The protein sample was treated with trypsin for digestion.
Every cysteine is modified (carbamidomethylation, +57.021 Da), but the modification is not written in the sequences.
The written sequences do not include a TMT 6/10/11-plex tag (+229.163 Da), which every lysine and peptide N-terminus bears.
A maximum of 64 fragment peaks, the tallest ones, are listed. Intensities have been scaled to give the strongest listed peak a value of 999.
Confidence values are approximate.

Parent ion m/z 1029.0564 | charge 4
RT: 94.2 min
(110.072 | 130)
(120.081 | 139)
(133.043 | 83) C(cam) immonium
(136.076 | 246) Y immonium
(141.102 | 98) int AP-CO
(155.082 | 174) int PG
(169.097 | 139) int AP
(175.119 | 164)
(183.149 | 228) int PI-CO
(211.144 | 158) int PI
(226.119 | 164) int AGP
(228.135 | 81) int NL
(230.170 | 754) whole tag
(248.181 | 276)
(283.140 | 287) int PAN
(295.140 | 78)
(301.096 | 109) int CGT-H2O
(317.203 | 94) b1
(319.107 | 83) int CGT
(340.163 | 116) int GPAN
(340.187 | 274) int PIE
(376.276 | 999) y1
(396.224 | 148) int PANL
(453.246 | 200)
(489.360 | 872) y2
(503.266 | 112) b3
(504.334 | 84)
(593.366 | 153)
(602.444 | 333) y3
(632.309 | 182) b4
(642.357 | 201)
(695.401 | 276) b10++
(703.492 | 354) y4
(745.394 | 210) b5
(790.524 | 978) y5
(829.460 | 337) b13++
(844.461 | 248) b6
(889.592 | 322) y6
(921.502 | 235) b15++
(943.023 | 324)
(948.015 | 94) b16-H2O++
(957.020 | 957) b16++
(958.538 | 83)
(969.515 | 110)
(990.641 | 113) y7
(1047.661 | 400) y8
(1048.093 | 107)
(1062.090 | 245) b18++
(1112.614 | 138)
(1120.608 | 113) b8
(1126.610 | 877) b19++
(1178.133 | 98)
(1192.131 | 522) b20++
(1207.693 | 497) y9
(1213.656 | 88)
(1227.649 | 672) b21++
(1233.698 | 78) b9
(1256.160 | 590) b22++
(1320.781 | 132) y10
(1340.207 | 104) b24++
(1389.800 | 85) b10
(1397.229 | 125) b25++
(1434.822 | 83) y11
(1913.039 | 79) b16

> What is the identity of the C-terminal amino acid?
Lysine (K)

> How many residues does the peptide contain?
35 residues long.

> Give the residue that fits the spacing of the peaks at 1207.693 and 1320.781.
Delta = 113.088; match: leucine or isoleucine (L/I) (residue mass 113.084).

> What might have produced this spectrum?
SGEEIVLYLRPGNPSAPIEMAGPANLCGTVSTLLK
Est. probability: 99%
Alternative assignments: none found

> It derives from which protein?
Uncharacterized protein (Synpcc7942_1281, Q31NQ8), residues 9 to 43; the same sequence is also encoded elsewhere (other genes: 1).